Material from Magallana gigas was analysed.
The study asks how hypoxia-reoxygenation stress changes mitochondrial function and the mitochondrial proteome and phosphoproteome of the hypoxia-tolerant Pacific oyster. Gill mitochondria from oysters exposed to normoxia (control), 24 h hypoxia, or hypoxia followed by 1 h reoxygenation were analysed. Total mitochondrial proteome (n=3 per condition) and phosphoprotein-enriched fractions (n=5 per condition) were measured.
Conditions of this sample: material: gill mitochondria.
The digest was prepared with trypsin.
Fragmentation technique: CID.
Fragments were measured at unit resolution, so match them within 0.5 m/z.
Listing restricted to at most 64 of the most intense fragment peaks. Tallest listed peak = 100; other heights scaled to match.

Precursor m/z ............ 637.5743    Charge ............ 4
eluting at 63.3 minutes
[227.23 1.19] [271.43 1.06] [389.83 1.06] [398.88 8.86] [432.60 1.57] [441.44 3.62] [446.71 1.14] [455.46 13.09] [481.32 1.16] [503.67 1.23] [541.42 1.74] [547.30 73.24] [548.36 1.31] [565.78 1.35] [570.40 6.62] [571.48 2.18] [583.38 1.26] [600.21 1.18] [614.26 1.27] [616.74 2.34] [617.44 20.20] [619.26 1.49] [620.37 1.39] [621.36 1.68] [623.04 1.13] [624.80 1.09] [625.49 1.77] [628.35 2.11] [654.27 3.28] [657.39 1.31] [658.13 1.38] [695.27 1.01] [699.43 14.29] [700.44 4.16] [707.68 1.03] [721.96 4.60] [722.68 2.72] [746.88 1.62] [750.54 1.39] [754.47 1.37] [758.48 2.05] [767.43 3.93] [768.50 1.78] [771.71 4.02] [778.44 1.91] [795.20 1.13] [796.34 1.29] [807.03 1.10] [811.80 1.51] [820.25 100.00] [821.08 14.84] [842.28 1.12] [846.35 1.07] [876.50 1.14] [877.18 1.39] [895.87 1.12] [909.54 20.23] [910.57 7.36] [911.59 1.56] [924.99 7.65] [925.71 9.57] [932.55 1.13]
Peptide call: NREGIEPLPVEDVNKVWEHMR
Probability: 99%
Molecular formula: C111H175N33O34S; Monoisotopic mass: 2546.2700 Da; Precursor mass error: -0.7 ppm; Intensity explained: 75%; Observed mass: 2546.268 Da; Order not shown by the fragments: N1-I5, E11-V16, W17-R21
Fragment annotation: 758.48 y_5, 721.96 y_11++, 771.71 y_12++, 820.25 y_13++, 547.30 y_13+++, 924.99 y_15++, 617.44 y_15+++, 570.40 b_5, 699.43 b_6, 398.88 b_7++, 909.54 b_8, 455.46 b_8++, 571.48 b_5 iso1, 700.44 b_6 iso1, 910.57 b_8 iso1